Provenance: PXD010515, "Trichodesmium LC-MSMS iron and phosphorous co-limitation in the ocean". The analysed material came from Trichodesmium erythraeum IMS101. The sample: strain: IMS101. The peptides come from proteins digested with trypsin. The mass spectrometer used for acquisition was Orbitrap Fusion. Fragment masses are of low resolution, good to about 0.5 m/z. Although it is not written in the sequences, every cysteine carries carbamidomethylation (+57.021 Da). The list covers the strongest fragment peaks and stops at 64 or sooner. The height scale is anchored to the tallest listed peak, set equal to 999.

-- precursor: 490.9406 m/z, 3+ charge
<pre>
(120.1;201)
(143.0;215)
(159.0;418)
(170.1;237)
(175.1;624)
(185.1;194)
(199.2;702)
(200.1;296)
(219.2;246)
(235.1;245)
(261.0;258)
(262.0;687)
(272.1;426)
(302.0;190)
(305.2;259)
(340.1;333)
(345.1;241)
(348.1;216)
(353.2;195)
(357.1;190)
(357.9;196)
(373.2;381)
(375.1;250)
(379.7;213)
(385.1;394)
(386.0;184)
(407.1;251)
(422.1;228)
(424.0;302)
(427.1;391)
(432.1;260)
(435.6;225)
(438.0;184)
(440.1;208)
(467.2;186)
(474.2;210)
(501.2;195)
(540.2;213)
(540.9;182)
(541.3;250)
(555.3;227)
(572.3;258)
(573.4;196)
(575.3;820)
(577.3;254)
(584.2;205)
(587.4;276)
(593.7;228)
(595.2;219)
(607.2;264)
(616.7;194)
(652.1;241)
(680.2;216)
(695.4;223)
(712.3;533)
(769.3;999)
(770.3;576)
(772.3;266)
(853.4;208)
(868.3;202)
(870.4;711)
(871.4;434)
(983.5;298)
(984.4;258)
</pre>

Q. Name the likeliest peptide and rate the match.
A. LLFNLTGHSDVVR 99%

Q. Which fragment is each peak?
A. 175.1: y1; 373.2: y3; 575.3: y5; 712.3: y6; 769.3: y7; 385.1: y7^2+; 870.4: y8; 435.6: y8^2+; 853.4: y8-17; 199.2: a2; 357.1: y6^2+ or b3-17; 983.5: y9 or b9; 120.1: imm F; 770.3: y7 isotope; 871.4: y8 isotope

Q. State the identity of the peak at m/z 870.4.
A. m/z 870.4 represents y8, namely the last 8 residues (TGHSDVVR), charge 1+.

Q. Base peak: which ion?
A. You are looking at y7 at m/z 769.3, which corresponds to the last 7 residues (GHSDVVR), charge 1+.

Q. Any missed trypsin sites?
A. No missed cleavages.

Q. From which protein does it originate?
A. Serine/threonine protein kinase with WD40 repeats (Tery_0184, Q119Z9), residues 487 to 499.